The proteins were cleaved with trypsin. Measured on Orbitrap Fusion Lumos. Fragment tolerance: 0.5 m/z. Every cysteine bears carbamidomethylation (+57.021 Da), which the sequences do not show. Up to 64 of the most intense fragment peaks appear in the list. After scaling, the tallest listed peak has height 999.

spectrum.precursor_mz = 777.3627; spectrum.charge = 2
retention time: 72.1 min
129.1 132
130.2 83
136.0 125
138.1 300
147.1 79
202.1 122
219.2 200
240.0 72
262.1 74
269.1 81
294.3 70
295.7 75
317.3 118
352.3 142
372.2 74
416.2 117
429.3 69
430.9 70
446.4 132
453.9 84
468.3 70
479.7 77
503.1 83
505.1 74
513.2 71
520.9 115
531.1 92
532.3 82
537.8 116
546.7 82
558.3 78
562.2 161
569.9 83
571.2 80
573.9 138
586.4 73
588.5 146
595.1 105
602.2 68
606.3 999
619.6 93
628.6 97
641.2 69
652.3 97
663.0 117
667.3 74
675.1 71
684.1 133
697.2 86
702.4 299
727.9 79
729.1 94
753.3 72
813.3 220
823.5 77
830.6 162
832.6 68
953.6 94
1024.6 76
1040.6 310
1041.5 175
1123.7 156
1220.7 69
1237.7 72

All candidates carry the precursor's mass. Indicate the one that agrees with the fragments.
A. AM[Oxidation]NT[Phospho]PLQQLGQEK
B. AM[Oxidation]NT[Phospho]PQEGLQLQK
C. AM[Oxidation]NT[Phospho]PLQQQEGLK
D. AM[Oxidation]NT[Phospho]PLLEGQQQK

C, which is AM[Oxidation]NT[Phospho]PLQQQEGLK. Series b and y, matched ions: 8 for A, 4 for B, 11 for C and 8 for D.

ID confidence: near certain
Peaks accounted for: y9 = 1040.6, y6 = 702.4, b2 = 219.2, y9 13C = 1041.5, y10-H3PO4 = 1123.7, y4 = 446.4, y1-H2O = 129.1, b2-NH3 = 202.1, y3 = 317.3, b4-H3PO4 = 416.2, y9++ = 520.9, y11-H3PO4++ = 619.6, y1 = 147.1, b5-H3PO4 = 513.2, y4-NH3 = 429.3